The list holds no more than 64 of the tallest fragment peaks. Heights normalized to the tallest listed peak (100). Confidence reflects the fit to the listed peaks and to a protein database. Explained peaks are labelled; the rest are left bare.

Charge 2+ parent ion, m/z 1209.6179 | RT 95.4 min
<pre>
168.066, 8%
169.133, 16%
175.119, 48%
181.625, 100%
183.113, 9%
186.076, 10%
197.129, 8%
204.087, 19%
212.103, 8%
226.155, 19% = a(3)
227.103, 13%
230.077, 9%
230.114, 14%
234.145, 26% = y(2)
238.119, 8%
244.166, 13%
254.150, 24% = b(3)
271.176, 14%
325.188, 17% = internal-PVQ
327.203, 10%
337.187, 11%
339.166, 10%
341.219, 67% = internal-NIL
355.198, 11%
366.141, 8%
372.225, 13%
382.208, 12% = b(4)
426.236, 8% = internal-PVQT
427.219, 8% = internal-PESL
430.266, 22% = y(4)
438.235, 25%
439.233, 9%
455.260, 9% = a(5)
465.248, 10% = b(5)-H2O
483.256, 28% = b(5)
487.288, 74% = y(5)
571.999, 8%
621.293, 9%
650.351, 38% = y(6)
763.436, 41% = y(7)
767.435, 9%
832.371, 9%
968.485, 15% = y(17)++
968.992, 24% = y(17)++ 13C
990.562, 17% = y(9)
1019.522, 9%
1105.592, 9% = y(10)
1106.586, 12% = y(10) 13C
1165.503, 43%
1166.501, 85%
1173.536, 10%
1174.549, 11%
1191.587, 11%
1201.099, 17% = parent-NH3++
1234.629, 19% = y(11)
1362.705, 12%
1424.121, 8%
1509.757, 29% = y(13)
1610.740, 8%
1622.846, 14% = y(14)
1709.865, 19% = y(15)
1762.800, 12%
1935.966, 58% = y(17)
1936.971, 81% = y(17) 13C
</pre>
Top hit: GPVQTPESLFQEDNILYGPVSK - high
Intensity explained: 53% | Order not shown by the fragments: G1-V3, P6-E7, F10-Q11, N14-I15, P19-V20, S21-K22

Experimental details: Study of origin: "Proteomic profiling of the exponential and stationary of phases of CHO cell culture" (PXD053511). The biological source of the sample is Cricetulus griseus. Conditions of this sample: strain: CHO-K1GS (non-antibody producing); material: cell pellet; medium: CD FortiCHO with 4 mM L-glutamine; treatment: cycloheximide before harvest; dose: 100 µg/ml for 5 min; time: 96 h (exponential phase). The protein sample was treated with trypsin for digestion. Instrument: Orbitrap Eclipse (fragmentation by HCD).